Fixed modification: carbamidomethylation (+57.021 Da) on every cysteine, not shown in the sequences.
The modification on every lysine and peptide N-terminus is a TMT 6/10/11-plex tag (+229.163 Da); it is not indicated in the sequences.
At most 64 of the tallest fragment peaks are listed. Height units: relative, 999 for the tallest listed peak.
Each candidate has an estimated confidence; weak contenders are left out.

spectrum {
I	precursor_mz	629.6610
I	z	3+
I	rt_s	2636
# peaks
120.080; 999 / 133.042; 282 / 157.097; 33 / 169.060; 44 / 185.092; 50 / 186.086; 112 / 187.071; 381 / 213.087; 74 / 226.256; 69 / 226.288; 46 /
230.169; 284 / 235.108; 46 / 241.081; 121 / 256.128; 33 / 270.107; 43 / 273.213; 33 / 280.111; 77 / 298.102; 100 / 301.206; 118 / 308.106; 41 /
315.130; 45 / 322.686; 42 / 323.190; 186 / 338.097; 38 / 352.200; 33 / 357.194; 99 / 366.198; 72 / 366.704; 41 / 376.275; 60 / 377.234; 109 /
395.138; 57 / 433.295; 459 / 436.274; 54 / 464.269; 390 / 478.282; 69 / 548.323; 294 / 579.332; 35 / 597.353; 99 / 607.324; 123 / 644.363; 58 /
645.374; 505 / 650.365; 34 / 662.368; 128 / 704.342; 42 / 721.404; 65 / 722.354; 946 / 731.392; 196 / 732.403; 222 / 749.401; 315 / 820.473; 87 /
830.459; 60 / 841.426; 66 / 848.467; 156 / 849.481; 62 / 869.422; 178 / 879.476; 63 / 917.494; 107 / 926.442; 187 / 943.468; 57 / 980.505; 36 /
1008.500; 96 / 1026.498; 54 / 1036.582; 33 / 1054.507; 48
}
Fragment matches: 120.080 [imm(F)]; 133.042 [imm(C(cam))]; 157.097 [int SP-CO]; 185.092 [int SP]; 213.087 [int PD]; 230.169 [intact tag]; 235.108 [int FS]; 270.107 [int PDG]; 273.213 [a1]; 280.111 [int CF-CO]; 301.206 [b1]; 308.106 [int CF]; 323.190 [y4++]; 366.704 [y5++]; 376.275 [y1]; 395.138 [int CFS]; 433.295 [y2]; 436.274 [a2]; 464.269 [b2]; 548.323 [y3]; 644.363 [b4-H2O]; 645.374 [y4]; 662.368 [b4]; 721.404 [a5]; 731.392 [b5-H2O]; 732.403 [y5]; 749.401 [b5]; 820.473 [a6]; 830.459 [b6-H2O]; 848.467 [b6]; 879.476 [y6]; 980.505 [a7]; 1008.500 [b7]
What it could be: {"AYPTSVCFSPDGK": "99%"}
Matched intensity: 62%
Protein match: Peptidylprolyl isomerase domain and WD repeat-containing protein 1 (PPWD1, Q96BP3)
Location: 281-293
Neutral mass: 1885.961 Da
Residues the ladder does not order: P3-T4

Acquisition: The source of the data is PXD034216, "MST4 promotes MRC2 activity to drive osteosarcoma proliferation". Material from Homo sapiens was analysed. Enzyme used for proteolysis: trypsin. How were the spectra acquired? On Orbitrap Fusion, using HCD.